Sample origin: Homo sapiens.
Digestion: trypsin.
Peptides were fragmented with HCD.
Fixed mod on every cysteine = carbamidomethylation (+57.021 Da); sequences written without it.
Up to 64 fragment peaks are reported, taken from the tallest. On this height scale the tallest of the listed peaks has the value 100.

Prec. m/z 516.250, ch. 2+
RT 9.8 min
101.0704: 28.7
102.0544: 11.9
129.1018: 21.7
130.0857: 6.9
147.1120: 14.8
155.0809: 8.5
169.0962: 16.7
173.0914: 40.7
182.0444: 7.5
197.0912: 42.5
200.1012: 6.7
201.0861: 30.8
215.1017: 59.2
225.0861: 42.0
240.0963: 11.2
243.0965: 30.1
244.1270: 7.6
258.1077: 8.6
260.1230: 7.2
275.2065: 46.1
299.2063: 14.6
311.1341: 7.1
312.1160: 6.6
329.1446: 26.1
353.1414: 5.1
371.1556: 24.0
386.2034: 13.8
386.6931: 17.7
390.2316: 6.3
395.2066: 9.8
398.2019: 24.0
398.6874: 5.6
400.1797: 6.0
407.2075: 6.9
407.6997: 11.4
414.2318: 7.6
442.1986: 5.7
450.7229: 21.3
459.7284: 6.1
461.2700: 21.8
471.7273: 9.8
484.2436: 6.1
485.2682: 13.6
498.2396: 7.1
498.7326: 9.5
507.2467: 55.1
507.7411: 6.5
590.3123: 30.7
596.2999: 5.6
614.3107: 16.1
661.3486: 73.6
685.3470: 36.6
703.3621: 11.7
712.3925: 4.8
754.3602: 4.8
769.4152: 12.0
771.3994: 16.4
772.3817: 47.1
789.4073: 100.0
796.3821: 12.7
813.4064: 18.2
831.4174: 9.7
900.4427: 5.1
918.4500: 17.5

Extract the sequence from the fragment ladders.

Precursor (2+) at m/z 516.250: neutral mass 1030.485 Da.

Reading from the C-terminal end, the y series starts at water plus a proton (19.018):
y1 147.1120: +128.0942 = K
y2 275.2065: +128.0945 = K
y3 390.2316: +115.0251 = D
y4 461.2700: +71.0384 = A
y5 590.3123: +129.0423 = E
y6 661.3486: +71.0363 = A
y7 789.4073: +128.0587 = Q
y8 918.4500: +129.0427 = E
What is left from the last y ion to MH+: 113.04 = A with the terminal +42.01

b series | from N-terminus | start H+ (1.007):
b2 243.0965: +242.0892 = tentatively N + Q, order unknown
b3 371.1556: +128.0591 = Q

Matched peptide: (+42.01)-AEQAEADKK. Calculated mass: 1030.493 Da.

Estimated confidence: good
Ion assignments: 147.1120 y1 | 275.2065 y2 | 390.2316 y3 | 461.2700 y4 | 590.3123 y5 | 661.3486 y6 | 789.4073 y7 | 395.2066 y7++ | 918.4500 y8 | 459.7284 y8++ | 243.0965 b2 | 371.1556 b3 | 129.1018 y1-H2O | 130.0857 y1-NH3 | 771.3994 y7-H2O | 772.3817 y7-NH3 | 386.2034 y7-H2O++ | 386.6931 y7-NH3++ | 900.4427 y8-H2O | 450.7229 y8-H2O++ | 225.0861 b2-H2O | 353.1414 b3-H2O | 215.1017 a2 | 507.2467 precursor-H2O++ | 507.7411 precursor-NH3++ | 173.0914 AE-CO internal | 200.1012 QA internal | 201.0861 AE internal | 240.0963 EQ-H2O internal | 244.1270 DK internal | 258.1077 EQ internal | 311.1341 EQA-H2O internal | 329.1446 EQA internal | 400.1797 QAEA internal | 101.0704 immonium Q | 102.0544 immonium E